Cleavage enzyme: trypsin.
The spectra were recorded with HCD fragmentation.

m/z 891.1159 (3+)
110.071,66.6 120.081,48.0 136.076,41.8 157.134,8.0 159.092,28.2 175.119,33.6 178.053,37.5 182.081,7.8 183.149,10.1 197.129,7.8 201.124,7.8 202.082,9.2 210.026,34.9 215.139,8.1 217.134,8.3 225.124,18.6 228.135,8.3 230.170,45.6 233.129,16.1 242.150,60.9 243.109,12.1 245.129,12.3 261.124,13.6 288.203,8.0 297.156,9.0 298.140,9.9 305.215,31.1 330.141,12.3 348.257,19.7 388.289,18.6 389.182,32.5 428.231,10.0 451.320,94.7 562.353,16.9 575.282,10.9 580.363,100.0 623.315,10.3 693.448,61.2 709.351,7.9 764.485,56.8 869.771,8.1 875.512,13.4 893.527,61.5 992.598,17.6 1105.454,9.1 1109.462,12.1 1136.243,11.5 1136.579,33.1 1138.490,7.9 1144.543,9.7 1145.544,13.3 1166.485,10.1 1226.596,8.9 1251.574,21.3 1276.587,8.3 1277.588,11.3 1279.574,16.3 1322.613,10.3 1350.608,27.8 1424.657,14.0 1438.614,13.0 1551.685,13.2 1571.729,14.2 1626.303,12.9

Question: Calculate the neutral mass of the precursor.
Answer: 2670.326 Da, found by subtracting 1.00728 from the m/z and multiplying the difference by 3.

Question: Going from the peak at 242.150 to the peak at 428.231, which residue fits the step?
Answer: That is a gap of 186.081, so it matches tryptophan (W) (residue mass 186.079).

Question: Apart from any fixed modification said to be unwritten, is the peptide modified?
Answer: Yes, the peptide bears carbamidomethylation on C5, carbamidomethylation on C8 and a TMTpro tag on K19.

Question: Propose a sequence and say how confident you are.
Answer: LQWFC[Carbamidomethyl]DRC[Carbamidomethyl]IASNQVEALEK[TMTpro] (99%)

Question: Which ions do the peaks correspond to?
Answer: 120.08 [imm F] | 159.09 [imm W] | 202.08 [int SN] | 225.12 [b2-NH3+] | 228.14 [int QV] | 242.15 [b2+] | 243.11 [int NQ] | 305.22 [intact tag] | 330.14 [int SNQ] | 428.23 [b3+] | 451.32 [y1+] | 562.35 [y2-H2O+] | 580.36 [y2+] | 693.45 [y3+] | 764.49 [y4+] | 875.51 [y5-H2O+] | 893.53 [y5+] | 992.60 [y6+] | 1138.49 [a8+] | 1166.49 [b8+] | 1251.57 [a9+] | 1279.57 [b9+] | 1322.61 [a10+] | 1350.61 [b10+] | 1551.69 [b12+]